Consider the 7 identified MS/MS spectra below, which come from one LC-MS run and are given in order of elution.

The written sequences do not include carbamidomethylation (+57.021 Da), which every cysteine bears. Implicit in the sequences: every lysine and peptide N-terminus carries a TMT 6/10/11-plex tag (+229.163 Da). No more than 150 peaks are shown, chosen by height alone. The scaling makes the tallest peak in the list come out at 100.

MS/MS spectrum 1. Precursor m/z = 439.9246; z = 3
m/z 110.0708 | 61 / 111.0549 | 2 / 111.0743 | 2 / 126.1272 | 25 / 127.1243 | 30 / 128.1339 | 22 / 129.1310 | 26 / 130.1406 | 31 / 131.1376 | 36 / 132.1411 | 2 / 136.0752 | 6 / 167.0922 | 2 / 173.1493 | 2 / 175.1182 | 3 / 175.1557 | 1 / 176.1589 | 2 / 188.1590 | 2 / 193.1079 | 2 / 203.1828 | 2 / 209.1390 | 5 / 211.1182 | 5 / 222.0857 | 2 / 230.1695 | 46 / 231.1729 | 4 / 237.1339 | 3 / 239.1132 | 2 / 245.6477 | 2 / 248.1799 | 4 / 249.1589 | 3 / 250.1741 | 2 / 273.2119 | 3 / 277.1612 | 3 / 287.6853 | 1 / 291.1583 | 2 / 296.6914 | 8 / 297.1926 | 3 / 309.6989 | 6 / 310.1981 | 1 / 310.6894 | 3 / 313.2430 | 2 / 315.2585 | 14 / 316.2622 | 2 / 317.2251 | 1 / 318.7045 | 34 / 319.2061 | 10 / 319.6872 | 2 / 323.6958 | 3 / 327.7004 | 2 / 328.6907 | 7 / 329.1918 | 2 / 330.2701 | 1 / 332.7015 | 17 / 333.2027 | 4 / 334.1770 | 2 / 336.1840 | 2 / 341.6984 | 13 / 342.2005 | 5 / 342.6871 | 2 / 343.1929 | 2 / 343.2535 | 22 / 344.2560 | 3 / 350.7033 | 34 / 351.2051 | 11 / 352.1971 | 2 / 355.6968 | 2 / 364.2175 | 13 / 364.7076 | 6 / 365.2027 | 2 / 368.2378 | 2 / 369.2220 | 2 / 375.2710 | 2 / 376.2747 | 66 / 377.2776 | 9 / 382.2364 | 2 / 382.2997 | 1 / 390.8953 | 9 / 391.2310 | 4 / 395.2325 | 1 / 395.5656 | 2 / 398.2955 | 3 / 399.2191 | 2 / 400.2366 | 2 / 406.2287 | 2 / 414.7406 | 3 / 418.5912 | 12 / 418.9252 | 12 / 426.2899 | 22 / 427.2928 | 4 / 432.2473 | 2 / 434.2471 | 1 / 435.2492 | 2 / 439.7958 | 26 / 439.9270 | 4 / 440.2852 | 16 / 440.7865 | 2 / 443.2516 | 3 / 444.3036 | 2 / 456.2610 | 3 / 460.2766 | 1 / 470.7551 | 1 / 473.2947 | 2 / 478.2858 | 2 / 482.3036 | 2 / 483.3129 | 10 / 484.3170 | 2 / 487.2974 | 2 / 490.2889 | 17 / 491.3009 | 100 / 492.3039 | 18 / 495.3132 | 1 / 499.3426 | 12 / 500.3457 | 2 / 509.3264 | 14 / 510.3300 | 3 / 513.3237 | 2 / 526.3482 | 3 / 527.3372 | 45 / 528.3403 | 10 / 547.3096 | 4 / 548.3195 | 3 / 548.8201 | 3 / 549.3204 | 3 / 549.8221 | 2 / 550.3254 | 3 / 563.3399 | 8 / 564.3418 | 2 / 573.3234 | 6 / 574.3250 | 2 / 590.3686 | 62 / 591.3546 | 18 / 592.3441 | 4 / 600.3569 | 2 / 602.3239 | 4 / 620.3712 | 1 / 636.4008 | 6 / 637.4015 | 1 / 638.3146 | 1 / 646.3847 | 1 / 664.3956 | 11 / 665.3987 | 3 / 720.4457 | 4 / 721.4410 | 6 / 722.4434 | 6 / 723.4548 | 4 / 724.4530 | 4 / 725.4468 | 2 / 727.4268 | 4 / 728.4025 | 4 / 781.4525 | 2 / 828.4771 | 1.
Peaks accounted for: {"376.2747": "y1", "491.3009": "y2", "590.3686": "y3", "727.4268": "y4", "364.2175": "y4++", "828.4771": "y5", "414.7406": "y5++", "343.2535": "b1", "490.2889": "b2", "473.2947": "y2-H2O", "406.2287": "y5-NH3++", "426.2899": "b2-CH4SO", "527.3372": "b3-CH4SO", "573.3234": "b3-H2O", "664.3956": "b4-CH4SO", "355.6968": "b4-H2O++", "315.2585": "a1", "563.3399": "a3", "418.5912": "p-CH4SO+++", "434.2471": "p-NH3+++", "439.9270": "p+++", "209.1390": "internal HV-CO", "211.1182": "internal TH-CO", "237.1339": "internal HV", "239.1132": "internal TH", "110.0708": "immonium H", "230.1695": "tag ion", "126.1272": "tag reporter", "127.1243": "tag reporter", "128.1339": "tag reporter", "129.1310": "tag reporter", "130.1406": "tag reporter", "131.1376": "tag reporter", "111.0743": "immonium H isotope", "132.1411": "tag reporter isotope", "231.1729": "tag ion isotope", "316.2622": "a1 isotope", "344.2560": "b1 isotope", "377.2776": "y1 isotope", "418.9252": "p-CH4SO+++ isotope", "427.2928": "b2-CH4SO isotope", "492.3039": "y2 isotope", "528.3403": "b3-CH4SO isotope", "564.3418": "a3 isotope", "574.3250": "b3-H2O isotope", "665.3987": "b4-CH4SO isotope"}
Best candidate: LM[Oxidation]THVDK (very strong)
Chemical formula: C52[13C]8H102N12[15N]2O16S; Calculated monoisotopic mass: 1316.7528 Da; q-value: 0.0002

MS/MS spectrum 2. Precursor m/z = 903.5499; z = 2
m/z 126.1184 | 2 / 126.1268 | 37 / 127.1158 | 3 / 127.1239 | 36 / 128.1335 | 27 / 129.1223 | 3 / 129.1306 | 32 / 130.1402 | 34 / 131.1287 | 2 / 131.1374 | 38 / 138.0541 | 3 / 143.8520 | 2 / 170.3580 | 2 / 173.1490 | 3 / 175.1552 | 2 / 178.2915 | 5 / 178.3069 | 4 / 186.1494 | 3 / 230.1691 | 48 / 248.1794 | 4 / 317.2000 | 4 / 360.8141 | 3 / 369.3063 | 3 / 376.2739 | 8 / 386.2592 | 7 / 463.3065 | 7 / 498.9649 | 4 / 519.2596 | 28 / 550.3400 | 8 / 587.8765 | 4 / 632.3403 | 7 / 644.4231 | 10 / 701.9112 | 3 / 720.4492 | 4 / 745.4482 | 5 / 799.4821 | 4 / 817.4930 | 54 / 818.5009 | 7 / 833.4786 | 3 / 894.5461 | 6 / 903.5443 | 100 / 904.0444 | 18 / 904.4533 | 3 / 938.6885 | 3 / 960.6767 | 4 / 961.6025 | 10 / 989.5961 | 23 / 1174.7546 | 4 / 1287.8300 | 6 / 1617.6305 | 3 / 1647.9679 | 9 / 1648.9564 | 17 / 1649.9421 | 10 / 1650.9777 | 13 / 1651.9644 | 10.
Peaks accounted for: {"376.2739": "y1", "463.3065": "y2", "550.3400": "y3", "720.4492": "y5", "817.4930": "y6", "1174.7546": "y7", "587.8765": "y7++", "1287.8300": "y8", "644.4231": "y8++", "745.4482": "y10++", "317.2000": "b1", "519.2596": "b3", "632.3403": "b4", "989.5961": "b5", "799.4821": "y6-H2O", "961.6025": "a5", "894.5461": "p-H2O++", "903.5443": "p++", "230.1691": "tag ion", "126.1184": "tag reporter", "126.1268": "tag reporter", "127.1239": "tag reporter", "128.1335": "tag reporter", "129.1306": "tag reporter", "130.1402": "tag reporter", "131.1374": "tag reporter", "818.5009": "y6 isotope", "904.0444": "p++ isotope"}
Best candidate: SSDIKPGLSSK (very strong)
Chemical formula: C71[13C]12H143N16[15N]3O24; Calculated monoisotopic mass: 1805.0867 Da; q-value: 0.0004

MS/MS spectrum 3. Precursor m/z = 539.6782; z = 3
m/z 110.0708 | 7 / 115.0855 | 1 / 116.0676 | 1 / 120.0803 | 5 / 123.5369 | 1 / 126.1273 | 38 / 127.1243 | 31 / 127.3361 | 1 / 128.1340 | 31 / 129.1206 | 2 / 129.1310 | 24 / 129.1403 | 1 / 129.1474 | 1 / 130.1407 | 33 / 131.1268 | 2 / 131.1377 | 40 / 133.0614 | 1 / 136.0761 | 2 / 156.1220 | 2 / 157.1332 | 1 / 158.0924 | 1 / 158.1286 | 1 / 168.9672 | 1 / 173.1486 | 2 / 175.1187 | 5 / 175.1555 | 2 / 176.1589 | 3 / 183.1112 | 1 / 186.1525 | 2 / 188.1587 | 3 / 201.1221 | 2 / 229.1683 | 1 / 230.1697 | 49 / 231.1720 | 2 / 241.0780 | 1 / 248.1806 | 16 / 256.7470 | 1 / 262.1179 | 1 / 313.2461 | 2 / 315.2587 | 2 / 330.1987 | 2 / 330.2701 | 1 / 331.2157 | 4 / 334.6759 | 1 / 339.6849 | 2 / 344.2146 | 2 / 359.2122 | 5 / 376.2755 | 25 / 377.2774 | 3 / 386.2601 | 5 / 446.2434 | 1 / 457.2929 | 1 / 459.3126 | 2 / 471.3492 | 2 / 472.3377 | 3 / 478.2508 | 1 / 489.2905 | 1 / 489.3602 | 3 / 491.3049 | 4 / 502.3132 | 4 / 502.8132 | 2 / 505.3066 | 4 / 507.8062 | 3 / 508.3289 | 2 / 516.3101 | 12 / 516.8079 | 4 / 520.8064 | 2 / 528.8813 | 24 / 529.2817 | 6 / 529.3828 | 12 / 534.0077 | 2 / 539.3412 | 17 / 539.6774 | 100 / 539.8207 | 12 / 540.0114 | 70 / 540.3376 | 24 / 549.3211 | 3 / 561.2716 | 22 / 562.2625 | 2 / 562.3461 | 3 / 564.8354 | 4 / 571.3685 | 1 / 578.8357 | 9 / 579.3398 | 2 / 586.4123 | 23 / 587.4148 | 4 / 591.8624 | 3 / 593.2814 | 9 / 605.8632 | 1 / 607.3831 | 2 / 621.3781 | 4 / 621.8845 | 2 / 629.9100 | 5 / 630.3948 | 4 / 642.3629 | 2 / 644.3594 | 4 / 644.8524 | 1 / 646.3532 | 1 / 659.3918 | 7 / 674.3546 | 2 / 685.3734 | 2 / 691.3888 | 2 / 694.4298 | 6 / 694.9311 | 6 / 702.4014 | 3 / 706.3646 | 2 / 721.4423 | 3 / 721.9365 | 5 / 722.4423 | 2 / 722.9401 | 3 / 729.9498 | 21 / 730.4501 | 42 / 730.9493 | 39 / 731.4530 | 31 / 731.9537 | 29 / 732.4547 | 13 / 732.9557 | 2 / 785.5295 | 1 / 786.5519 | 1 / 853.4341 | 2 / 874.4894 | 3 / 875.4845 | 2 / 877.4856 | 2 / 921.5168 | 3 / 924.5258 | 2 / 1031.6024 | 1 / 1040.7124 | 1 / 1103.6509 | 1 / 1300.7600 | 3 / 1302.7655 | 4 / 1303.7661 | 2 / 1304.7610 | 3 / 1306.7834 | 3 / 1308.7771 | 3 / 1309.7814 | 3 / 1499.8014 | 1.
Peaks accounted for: {"376.2755": "y1", "489.3602": "y2", "586.4123": "y3", "472.3377": "y4++", "528.8813": "y5++", "629.9100": "y7++", "359.2122": "b1", "446.2434": "b2", "561.2716": "b3", "674.3546": "b4", "516.3101": "b5++", "564.8354": "b6++", "621.3781": "b7++", "471.3492": "y2-H2O", "331.2157": "a1", "539.6774": "p+++", "230.1697": "tag ion", "126.1273": "tag reporter", "127.1243": "tag reporter", "128.1340": "tag reporter", "129.1310": "tag reporter", "129.1403": "tag reporter", "130.1407": "tag reporter", "131.1377": "tag reporter", "231.1720": "tag ion isotope", "377.2774": "y1 isotope", "516.8079": "b5++ isotope", "529.3828": "y5++ isotope", "540.0114": "p+++ isotope", "587.4148": "y3 isotope", "621.8845": "b7++ isotope"}
Best candidate: ESDIKPLK (very strong)
Chemical formula: C65[13C]12H132N13[15N]3O20; Calculated monoisotopic mass: 1616.0117 Da; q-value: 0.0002

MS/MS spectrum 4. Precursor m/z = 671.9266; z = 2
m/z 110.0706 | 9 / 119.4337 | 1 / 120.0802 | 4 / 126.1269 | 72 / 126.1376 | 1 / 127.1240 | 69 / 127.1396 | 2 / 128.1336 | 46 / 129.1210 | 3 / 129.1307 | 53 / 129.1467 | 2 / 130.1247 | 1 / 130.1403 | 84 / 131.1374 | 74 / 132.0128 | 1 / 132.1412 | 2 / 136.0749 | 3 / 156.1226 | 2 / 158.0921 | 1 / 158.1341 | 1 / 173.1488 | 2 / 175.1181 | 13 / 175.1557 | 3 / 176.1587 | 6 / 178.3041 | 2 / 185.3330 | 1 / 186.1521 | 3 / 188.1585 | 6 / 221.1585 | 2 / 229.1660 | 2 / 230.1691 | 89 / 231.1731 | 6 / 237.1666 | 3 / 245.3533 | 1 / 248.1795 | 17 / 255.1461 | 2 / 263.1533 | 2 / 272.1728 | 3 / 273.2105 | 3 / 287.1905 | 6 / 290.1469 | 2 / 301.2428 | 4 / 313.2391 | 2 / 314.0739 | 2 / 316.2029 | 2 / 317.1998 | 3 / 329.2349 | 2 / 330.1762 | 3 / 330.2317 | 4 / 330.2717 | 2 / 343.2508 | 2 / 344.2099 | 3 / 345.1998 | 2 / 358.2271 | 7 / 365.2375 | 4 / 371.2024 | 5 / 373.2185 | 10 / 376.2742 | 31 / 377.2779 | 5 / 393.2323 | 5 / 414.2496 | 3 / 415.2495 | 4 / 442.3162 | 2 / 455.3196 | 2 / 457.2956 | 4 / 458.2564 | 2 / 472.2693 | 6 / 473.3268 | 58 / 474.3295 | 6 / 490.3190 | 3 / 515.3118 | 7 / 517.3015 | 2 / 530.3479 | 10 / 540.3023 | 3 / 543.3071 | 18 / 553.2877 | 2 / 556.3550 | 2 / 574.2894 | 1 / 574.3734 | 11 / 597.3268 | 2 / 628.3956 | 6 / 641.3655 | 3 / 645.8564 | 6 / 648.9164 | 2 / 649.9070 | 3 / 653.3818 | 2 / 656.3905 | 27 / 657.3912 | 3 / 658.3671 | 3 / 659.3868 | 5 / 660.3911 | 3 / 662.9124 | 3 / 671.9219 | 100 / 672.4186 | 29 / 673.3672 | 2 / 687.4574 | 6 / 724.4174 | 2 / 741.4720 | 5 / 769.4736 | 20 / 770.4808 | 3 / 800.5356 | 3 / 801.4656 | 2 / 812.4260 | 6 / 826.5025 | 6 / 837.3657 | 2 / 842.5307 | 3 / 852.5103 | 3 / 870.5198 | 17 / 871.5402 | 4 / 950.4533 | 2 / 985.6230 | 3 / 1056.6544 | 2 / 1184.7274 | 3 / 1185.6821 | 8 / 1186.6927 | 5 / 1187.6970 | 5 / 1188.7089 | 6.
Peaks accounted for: {"376.2742": "y1", "473.3268": "y2", "574.3734": "y3", "687.4574": "y4", "800.5356": "y5", "985.6230": "y8", "1056.6544": "y9", "287.1905": "b1", "358.2271": "b2", "415.2495": "b3", "472.2693": "b4", "543.3071": "b5", "656.3905": "b6", "769.4736": "b7", "870.5198": "b8", "455.3196": "y2-H2O", "852.5103": "b8-H2O", "330.2317": "a2", "515.3118": "a5", "628.3956": "a6", "842.5307": "a8", "662.9124": "p-H2O++", "671.9219": "p++", "230.1691": "tag ion", "126.1269": "tag reporter", "127.1240": "tag reporter", "127.1396": "tag reporter", "128.1336": "tag reporter", "129.1307": "tag reporter", "130.1403": "tag reporter", "131.1374": "tag reporter", "132.1412": "tag reporter isotope", "231.1731": "tag ion isotope", "377.2779": "y1 isotope", "474.3295": "y2 isotope", "657.3912": "b6 isotope", "672.4186": "p++ isotope", "770.4808": "b7 isotope"}
Best candidate: GAGGALLTPK (very strong)
Chemical formula: C55[13C]8H109N13[15N]2O16; Calculated monoisotopic mass: 1341.8386 Da; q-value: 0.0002

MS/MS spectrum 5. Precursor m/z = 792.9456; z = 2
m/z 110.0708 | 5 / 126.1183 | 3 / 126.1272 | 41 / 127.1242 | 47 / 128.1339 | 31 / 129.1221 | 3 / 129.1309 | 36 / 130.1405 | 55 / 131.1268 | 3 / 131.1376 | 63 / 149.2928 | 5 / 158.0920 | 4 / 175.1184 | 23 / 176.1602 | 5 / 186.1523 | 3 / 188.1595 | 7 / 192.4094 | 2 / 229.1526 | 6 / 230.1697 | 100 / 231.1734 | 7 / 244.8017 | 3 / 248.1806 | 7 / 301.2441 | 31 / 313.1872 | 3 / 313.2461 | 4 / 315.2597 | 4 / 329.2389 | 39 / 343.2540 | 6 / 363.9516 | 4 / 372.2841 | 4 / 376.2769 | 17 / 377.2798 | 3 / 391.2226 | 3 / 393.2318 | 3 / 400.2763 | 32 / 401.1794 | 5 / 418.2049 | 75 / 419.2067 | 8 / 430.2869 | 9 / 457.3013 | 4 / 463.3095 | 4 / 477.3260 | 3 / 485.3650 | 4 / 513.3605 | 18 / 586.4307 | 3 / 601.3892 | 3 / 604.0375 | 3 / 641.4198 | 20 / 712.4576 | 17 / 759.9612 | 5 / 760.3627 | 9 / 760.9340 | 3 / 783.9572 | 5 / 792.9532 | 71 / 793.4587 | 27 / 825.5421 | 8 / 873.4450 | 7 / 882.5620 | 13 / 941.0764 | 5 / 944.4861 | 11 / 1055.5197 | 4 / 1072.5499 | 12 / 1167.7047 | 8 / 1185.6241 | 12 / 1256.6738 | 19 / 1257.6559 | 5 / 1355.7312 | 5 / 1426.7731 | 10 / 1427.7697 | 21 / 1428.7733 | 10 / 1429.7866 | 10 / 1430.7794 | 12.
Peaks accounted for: {"175.1184": "y1", "418.2049": "y4", "760.3627": "y8", "873.4450": "y9", "944.4861": "y10", "1072.5499": "y11", "1185.6241": "y12", "1256.6738": "y13", "329.2389": "b1", "400.2763": "b2", "513.3605": "b3", "641.4198": "b4", "712.4576": "b5", "825.5421": "b6", "882.5620": "b7", "1167.7047": "b10", "158.0920": "y1-NH3", "401.1794": "y4-NH3", "1055.5197": "y11-NH3", "301.2441": "a1", "372.2841": "a2", "485.3650": "a3", "792.9532": "p++", "313.1872": "internal ALQ", "230.1697": "tag ion", "126.1183": "tag reporter", "126.1272": "tag reporter", "127.1242": "tag reporter", "128.1339": "tag reporter", "129.1309": "tag reporter", "130.1405": "tag reporter", "131.1376": "tag reporter", "231.1734": "tag ion isotope", "419.2067": "y4 isotope", "793.4587": "p++ isotope"}
Best candidate: VALQALGVADGGER (very strong)
Chemical formula: C65[13C]4H118N19[15N]O22; Calculated monoisotopic mass: 1583.8834 Da; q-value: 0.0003

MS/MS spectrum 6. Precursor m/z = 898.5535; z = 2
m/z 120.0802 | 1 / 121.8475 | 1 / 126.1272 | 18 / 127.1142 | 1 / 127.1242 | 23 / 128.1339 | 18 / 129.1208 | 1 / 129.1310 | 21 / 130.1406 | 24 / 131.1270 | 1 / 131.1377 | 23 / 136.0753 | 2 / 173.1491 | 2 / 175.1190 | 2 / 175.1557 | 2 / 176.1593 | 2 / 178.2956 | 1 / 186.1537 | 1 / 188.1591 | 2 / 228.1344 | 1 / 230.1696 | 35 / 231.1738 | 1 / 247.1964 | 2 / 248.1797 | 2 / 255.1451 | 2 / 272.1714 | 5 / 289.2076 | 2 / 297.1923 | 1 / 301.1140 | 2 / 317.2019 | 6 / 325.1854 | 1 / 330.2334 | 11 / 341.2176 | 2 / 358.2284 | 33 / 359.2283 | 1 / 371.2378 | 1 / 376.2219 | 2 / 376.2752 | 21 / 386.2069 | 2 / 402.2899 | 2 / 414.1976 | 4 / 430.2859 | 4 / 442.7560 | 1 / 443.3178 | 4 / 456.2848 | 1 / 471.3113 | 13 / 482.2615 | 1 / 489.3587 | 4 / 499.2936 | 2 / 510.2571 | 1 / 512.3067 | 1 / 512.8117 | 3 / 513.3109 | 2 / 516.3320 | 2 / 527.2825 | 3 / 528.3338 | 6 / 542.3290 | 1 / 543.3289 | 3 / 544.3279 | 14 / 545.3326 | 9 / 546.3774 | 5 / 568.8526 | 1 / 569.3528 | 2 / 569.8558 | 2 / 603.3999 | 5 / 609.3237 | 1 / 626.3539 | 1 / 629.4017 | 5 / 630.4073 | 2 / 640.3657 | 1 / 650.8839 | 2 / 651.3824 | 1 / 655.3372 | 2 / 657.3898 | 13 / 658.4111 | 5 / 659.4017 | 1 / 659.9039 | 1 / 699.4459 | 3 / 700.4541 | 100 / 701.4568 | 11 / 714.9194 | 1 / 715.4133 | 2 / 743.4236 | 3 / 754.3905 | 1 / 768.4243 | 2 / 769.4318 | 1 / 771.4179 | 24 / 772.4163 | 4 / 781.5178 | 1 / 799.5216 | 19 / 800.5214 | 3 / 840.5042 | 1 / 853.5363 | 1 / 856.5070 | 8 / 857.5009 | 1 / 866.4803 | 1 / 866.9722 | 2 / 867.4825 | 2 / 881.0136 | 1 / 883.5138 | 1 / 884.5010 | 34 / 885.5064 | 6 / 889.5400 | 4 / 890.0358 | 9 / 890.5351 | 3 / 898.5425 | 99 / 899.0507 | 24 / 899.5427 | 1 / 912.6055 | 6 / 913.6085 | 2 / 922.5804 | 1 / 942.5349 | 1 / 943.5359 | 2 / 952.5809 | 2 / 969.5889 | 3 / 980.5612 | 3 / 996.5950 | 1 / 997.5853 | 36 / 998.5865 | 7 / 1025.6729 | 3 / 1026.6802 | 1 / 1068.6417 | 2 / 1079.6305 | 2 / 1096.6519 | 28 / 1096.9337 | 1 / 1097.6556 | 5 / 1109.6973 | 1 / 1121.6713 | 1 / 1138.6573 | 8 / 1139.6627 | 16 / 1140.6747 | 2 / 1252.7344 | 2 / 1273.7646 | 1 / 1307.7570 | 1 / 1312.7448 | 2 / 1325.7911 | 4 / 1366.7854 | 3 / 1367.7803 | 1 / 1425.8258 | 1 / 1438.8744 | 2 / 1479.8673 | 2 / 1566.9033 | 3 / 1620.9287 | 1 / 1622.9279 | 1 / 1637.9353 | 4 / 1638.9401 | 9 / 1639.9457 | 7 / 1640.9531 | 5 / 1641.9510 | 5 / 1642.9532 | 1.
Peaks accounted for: {"376.2752": "y1", "489.3587": "y2", "546.3774": "y3", "603.3999": "y4", "700.4541": "y5", "799.5216": "y6", "912.6055": "y7", "1325.7911": "y11", "1438.8744": "y12", "358.2284": "b1", "471.3113": "b2", "528.3338": "b3", "771.4179": "b5", "884.5010": "b6", "997.5853": "b7", "1096.6519": "b8", "1307.7570": "b11", "754.3905": "b5-NH3", "867.4825": "b6-NH3", "980.5612": "b7-NH3", "1079.6305": "b8-NH3", "330.2334": "a1", "443.3178": "a2", "743.4236": "a5", "856.5070": "a6", "969.5889": "a7", "889.5400": "p-H2O++", "890.0358": "p-NH3++", "228.1344": "internal NL", "301.1140": "internal GEN", "325.1854": "internal PGGI", "341.2176": "internal NLI", "414.1976": "internal IGEN", "230.1696": "tag ion", "126.1272": "tag reporter", "127.1242": "tag reporter", "128.1339": "tag reporter", "129.1310": "tag reporter", "130.1406": "tag reporter", "131.1377": "tag reporter", "231.1738": "tag ion isotope", "359.2283": "b1 isotope", "701.4568": "y5 isotope", "772.4163": "b5 isotope", "800.5214": "y6 isotope", "885.5064": "b6 isotope", "890.5351": "p-NH3++ isotope", "913.6085": "y7 isotope", "998.5865": "b7 isotope", "1097.6556": "b8 isotope"}
Best candidate: QIGENLIVPGGIK (very strong)
Chemical formula: C76[13C]8H144N18[15N]2O22; Calculated monoisotopic mass: 1795.0973 Da; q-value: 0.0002

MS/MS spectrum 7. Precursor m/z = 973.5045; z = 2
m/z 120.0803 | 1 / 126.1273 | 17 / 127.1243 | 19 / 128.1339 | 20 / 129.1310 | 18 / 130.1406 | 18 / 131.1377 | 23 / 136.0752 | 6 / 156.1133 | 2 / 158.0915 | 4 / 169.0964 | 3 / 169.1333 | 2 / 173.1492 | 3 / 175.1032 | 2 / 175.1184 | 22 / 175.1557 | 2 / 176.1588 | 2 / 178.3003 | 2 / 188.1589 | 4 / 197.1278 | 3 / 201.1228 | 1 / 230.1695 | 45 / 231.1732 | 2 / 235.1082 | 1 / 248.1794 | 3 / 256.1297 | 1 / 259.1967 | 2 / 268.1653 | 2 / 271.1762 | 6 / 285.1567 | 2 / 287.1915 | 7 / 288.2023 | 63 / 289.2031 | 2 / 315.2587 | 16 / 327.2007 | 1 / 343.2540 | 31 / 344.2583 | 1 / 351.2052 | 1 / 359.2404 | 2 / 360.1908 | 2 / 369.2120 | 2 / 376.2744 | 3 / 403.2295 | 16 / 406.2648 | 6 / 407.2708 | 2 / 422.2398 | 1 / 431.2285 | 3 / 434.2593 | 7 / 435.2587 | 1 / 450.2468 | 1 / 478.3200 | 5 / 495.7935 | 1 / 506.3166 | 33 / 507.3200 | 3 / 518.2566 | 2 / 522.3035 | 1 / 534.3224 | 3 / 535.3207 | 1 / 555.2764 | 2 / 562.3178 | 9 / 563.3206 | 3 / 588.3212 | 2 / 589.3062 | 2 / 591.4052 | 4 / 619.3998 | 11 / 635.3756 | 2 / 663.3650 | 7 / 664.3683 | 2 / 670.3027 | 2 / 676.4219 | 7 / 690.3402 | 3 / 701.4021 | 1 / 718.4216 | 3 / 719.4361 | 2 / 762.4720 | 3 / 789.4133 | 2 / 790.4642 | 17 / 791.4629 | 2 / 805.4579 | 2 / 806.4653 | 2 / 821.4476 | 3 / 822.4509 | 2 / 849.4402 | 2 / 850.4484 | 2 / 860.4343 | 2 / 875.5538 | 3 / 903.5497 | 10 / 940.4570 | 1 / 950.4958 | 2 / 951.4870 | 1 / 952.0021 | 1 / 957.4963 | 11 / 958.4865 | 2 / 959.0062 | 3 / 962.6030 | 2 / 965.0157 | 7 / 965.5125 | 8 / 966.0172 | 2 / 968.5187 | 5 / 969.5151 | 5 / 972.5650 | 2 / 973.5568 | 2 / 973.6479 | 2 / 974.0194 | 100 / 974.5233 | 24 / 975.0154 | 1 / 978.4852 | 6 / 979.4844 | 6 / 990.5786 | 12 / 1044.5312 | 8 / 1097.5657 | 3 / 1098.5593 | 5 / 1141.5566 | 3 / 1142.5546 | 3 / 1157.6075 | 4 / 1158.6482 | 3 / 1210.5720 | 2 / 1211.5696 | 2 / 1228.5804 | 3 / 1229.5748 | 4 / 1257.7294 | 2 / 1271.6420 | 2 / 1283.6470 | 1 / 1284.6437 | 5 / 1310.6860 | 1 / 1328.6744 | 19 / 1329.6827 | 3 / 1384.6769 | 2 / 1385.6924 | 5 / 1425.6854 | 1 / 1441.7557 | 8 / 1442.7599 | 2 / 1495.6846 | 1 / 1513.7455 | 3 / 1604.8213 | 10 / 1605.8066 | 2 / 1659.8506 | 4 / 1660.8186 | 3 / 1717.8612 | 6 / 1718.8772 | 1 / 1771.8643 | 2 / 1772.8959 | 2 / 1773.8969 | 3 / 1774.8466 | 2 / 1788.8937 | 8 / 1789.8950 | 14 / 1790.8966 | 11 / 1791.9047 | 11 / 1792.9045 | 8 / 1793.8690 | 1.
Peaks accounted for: {"175.1184": "y1", "288.2023": "y2", "359.2404": "y3", "522.3035": "y4", "718.4216": "y6", "805.4579": "y7", "403.2295": "y7++", "968.5187": "y8", "1097.5657": "y9", "1283.6470": "y10", "1384.6769": "y11", "287.1915": "b1", "434.2593": "b2", "562.3178": "b3", "663.3650": "b4", "849.4402": "b5", "978.4852": "b6", "1141.5566": "b7", "1228.5804": "b8", "1771.8643": "b13", "158.0915": "y1-NH3", "271.1762": "y2-NH3", "701.4021": "y6-NH3", "950.4958": "y8-H2O", "951.4870": "y8-NH3", "1210.5720": "b8-H2O", "1211.5696": "b8-NH3", "259.1967": "a1", "406.2648": "a2", "534.3224": "a3", "821.4476": "a5", "360.1908": "internal PVY", "431.2285": "internal PVYA", "120.0803": "immonium F", "136.0752": "immonium Y", "230.1695": "tag ion", "126.1273": "tag reporter", "127.1243": "tag reporter", "128.1339": "tag reporter", "129.1310": "tag reporter", "130.1406": "tag reporter", "131.1377": "tag reporter", "231.1732": "tag ion isotope", "289.2031": "y2 isotope", "407.2708": "a2 isotope", "435.2587": "b2 isotope", "535.3207": "a3 isotope", "563.3206": "b3 isotope", "664.3683": "b4 isotope", "806.4653": "y7 isotope", "822.4509": "a5 isotope", "850.4484": "b5 isotope", "969.5151": "y8 isotope", "979.4844": "b6 isotope", "1142.5546": "b7 isotope", "1229.5748": "b8 isotope"}
Best candidate: GFQTWEYSPVYAIR (very strong)
Chemical formula: C90[13C]4H133N20[15N]O24; Calculated monoisotopic mass: 1944.9937 Da; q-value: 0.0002
Further peaks fit a co-eluting peptide: LYIGNLSPAVTADDLR (2+, m/z 974.04): b2 506.3166, y4 518.2566, b3 619.3998, b4 676.4219, y6 690.3402, y7 789.4133, b5 790.4642, b6 903.5497, y9 957.4963, b7 990.5786, y10 1044.5312, y11 1157.6075, y13 1328.6744, y14 1441.7557, y15 1604.8213

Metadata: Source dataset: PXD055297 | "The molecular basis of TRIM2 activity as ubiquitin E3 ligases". Organisms in this study: Homo sapiens and Mus musculus. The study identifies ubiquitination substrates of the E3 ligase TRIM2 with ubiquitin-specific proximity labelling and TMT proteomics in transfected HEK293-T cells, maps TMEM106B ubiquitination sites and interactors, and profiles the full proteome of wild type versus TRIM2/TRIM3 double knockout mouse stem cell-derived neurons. Sample conditions: method: TMT isobaric labelling, high pH reversed-phase fractionation, nanoLC-MS/MS DDA; fraction: fraction 3. Proteins were cut into peptides with trypsin. The peptide ions were fragmented by HCD.